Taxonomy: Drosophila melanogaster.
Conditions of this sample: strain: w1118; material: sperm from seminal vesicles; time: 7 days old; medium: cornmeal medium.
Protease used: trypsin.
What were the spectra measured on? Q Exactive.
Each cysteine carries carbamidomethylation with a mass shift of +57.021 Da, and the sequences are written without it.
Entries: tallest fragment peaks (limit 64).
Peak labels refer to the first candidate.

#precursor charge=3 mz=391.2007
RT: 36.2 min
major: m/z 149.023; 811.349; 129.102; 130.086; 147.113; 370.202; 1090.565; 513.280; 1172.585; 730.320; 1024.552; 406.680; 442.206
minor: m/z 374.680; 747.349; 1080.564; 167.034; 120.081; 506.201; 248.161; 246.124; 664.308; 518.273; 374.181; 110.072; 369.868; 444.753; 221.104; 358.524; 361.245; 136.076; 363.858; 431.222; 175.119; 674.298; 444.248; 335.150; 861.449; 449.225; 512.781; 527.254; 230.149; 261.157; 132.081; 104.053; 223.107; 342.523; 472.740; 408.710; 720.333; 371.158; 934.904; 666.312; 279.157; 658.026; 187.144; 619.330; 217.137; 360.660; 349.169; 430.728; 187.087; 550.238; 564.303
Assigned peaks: 147.113 is y1+; 248.161 is y2+; 361.245 is y3+; 444.248 is y8++; 1024.552 is y9+; 512.781 is y9++; 221.104 is b3++; 811.349 is b7+; 129.102 is y1-H2O+; 130.086 is y1-NH3+; 230.149 is y2-H2O+; 747.349 is b7-CH4SO+; 369.868 is precursor-CH4SO+++; 371.158 is internal PASD; 104.053 is imm M; 110.072 is imm H
Best match: M(+15.99)HRPASDITK - near certain
Mods: oxidation on M1; Monoisotopic mass: 1170.5815 Da; Share of listed intensity explained: 36%; Bond coverage: 6 of 9; Protein: Dynein heavy chain at 62B (Dhc62B, Q7KVA7)